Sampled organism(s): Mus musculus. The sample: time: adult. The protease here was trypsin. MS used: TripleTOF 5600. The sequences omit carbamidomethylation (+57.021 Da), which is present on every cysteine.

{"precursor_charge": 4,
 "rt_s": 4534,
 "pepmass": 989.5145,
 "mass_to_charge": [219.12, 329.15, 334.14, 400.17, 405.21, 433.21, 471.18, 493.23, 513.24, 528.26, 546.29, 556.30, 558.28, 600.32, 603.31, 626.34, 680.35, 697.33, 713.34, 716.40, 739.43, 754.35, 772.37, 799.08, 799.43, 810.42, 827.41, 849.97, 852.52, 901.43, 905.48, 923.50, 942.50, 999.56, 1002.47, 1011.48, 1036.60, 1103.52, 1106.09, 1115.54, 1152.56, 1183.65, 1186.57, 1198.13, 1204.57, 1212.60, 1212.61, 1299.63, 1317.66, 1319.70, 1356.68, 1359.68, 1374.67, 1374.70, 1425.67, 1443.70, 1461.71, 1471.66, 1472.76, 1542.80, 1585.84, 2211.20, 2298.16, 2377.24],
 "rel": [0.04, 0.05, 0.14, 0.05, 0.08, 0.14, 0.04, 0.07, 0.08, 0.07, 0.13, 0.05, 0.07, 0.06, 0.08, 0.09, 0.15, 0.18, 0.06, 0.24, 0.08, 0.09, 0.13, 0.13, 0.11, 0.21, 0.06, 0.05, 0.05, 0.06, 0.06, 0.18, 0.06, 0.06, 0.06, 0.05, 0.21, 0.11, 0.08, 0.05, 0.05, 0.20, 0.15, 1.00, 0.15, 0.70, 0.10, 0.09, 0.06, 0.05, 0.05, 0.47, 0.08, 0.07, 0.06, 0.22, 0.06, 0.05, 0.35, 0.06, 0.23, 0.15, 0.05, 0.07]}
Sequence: FADVLGLEEETLGSVPSPACALLLLFPLTAQHENFR
Chance of being right: 99%
Alternative assignments: -
PTMs: only the fixed ones
Molecular formula: C180H280N44O54S
Explained intensity: 60%
Bond coverage: 20 of 35
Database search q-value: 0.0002
Residues the ladder does not order: F1-D3, P16-S17, P18-L22, A30-R36
Peak identities: 901.43 -> y7 | 1002.47 -> y8 | 1115.54 -> y9 | 558.28 -> y9²⁺ | 1212.61 -> y10 | 1359.68 -> y11 | 680.35 -> y11²⁺ | 1472.76 -> y12 | 1585.84 -> y13 | 849.97 -> y14²⁺ | 2211.20 -> y19 | 1106.09 -> y19²⁺ | 1198.13 -> y21²⁺ | 799.08 -> y21³⁺ | 1319.70 -> y24²⁺ | 334.14 -> b3 | 433.21 -> b4 | 546.29 -> b5 | 603.31 -> b6 | 716.40 -> b7 | 1103.52 -> b10 | 1204.57 -> b11 | 1317.66 -> b12 | 1374.67 -> b13 | 1461.71 -> b14 | 493.23 -> y8-NH3²⁺ | 2377.24 -> y21-H2O | 1186.57 -> b11-H2O | 1299.63 -> b12-H2O | 1356.68 -> b13-H2O | 1443.70 -> b14-H2O | 400.17 -> PACA internal | 513.24 -> PACAL internal